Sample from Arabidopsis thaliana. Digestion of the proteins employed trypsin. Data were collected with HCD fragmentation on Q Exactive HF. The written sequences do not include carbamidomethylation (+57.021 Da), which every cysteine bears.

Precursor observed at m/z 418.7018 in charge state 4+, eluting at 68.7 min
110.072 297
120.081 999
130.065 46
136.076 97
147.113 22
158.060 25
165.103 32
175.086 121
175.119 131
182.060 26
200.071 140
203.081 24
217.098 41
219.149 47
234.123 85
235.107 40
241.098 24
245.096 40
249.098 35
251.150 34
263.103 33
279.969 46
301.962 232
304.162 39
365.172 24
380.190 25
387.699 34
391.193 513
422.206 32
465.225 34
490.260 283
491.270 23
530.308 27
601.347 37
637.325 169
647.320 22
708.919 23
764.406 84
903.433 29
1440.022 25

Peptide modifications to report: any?
The answer is no.

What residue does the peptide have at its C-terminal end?
Arginine, written R.

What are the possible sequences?
NFQEHLEHFVSER
Certainty: high, 99%
Runners-up: none found

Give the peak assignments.
175.119: y1 +R; 304.162: y2 +E; 391.193: y3 +S; 490.260: y4 +V; 637.325: y5 +F; 387.699: y6^2 +H; 903.433: y7 +E; 245.096: b2-NH3; 234.123: a2; 251.150: internal HL; 110.072: Imm-H; 120.081: Imm-F

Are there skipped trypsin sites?
None were missed.

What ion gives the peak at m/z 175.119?
That peak, m/z 175.119, is y1: the last residue (R), charge 1+.